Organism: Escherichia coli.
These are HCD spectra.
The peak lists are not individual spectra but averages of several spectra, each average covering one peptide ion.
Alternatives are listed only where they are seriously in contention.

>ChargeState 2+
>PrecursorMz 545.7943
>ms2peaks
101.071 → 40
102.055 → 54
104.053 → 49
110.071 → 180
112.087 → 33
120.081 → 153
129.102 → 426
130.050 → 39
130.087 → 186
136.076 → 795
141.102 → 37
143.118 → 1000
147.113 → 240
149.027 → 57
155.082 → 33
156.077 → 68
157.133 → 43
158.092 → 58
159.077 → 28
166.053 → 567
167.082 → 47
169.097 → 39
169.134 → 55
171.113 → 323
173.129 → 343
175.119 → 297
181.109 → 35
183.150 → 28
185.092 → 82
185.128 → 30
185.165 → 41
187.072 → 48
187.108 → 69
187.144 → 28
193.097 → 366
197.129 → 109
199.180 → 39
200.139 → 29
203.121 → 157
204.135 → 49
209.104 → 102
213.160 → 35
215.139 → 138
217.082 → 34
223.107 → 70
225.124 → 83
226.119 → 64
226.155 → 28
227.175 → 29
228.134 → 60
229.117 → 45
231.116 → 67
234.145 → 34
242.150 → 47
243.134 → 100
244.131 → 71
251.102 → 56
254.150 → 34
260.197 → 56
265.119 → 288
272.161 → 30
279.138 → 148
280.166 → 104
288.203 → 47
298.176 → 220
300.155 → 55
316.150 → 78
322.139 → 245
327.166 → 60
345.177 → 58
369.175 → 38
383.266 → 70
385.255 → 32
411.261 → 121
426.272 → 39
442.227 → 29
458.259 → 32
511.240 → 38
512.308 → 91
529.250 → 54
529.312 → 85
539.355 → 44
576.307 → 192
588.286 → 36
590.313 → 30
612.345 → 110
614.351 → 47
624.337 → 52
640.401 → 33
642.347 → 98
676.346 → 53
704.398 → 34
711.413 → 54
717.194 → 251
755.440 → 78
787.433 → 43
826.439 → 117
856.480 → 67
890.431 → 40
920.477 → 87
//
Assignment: AVTDKPSLLM[Oxidation]
Conf.: confident
Mods: oxidation on M10
Calculated mass: 1089.5740 Da
Explained intensity: 34%
Protein match: Transketolase 1 (tktA, P27302)
Location: 233-242
Taxon: Escherichia coli
Fragment annotation: 102.055 [y1-CH4SO] | 104.053 [imm(M)] | 143.118 [a2] | 166.053 [y1] | 171.113 [b2] | 215.139 [y2-CH4SO] | 254.150 [b3-H2O] | 272.161 [b3] | 279.138 [y2] | 280.166 [PSL-H2O internal] | 298.176 [PSL internal] | 316.150 [VTD internal] | 327.166 [TDK-H2O internal] | 345.177 [TDK internal] | 369.175 [b4-H2O] | 411.261 [PSLL internal] | 426.272 [KPSL internal] | 442.227 [TDKP internal] | 512.308 [y5-CH4SO] | 576.307 [y5] | 640.401 [y6-CH4SO] | 704.398 [y6] | 755.440 [y7-CH4SO] | 856.480 [y8-CH4SO] | 920.477 [y8]